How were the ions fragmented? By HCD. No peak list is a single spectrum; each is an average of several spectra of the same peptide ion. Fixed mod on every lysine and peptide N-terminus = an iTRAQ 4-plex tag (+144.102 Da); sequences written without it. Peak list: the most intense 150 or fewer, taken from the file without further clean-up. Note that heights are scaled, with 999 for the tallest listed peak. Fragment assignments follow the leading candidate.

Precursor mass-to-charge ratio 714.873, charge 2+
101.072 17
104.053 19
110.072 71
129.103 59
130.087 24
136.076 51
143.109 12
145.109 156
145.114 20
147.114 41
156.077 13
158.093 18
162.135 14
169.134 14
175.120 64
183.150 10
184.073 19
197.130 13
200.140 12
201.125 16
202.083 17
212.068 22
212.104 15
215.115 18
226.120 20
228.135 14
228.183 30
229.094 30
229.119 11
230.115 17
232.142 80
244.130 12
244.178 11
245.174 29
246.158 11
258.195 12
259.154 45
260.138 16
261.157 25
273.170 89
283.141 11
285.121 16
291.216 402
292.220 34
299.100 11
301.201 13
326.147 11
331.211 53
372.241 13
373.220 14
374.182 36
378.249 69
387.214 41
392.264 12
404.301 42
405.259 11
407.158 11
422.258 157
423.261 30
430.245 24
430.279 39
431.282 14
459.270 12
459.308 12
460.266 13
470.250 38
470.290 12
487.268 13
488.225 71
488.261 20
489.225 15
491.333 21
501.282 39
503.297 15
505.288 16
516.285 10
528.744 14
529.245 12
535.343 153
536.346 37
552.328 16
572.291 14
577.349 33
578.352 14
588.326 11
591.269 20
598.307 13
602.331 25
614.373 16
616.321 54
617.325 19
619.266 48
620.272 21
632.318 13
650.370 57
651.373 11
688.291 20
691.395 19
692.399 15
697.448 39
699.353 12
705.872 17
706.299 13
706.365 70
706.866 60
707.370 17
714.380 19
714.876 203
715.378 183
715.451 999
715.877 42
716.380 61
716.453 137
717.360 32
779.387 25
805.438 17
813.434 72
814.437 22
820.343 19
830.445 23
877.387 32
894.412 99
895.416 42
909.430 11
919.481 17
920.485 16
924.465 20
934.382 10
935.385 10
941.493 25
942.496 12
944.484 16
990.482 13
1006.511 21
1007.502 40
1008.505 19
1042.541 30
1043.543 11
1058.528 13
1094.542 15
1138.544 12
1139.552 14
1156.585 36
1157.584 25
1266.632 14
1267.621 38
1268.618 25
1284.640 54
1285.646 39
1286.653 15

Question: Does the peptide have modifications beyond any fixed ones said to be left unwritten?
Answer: No modifications to list.

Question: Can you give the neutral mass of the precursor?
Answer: The m/z less the proton mass (1.00728), all multiplied by 2, is 1427.731 Da.

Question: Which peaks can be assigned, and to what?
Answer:
y(1)	291.216
precursor++	714.876
precursor++ isotope	715.378
y(2)	422.258
intact tag	145.109
y(3)	535.343
b(6)	894.412
b(1)	273.170
y(5)	813.434
precursor-NH3++	706.365
precursor++ 3rd isotope	716.380
precursor-NH3++ isotope	706.866
y(4)	650.370
b(4)	616.321
imm Y	136.076
precursor++ 2nd isotope	715.877
b(6) isotope	895.416
b(2)	387.214
b(7)	1007.502
b(3)-H2O	470.250
y(3) isotope	536.346
y(8)	1156.585
y(1) isotope	292.220
b(6)-NH3	877.387
y(7)	1042.541
y(2) isotope	423.261
a(1)	245.174
y(6)	941.493
y(8) isotope	1157.584
b(5)	779.387
y(5) isotope	814.437
y(6)-NH3	924.465
b(3)	488.261
b(4) isotope	617.325
b(7) isotope	1008.505
imm M	104.053
imm Q	101.072
precursor-H2O++	705.872
precursor-NH3++ 2nd isotope	707.370
internal TQ	230.115
internal DI-CO	201.125
internal TQ-H2O	212.104
y(8)-NH3	1139.552
b(4)-H2O	598.307
a(3)	460.266
b(8)	1138.544
y(6) isotope	942.496
y(4) isotope	651.373
a(4)	588.326
internal QYD	407.158
y(7) isotope	1043.543
internal DI	229.119

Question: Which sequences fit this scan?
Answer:
1. QNTQYDIMK | 99%

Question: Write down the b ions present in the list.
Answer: b1, b2, b3, b4, b5, b6, b7 and b8.

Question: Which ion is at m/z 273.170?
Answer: m/z 273.170 represents b(1), namely the first residue (Q), charge 1+.

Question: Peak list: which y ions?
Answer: y1, y2, y3, y4, y5, y6, y7 and y8.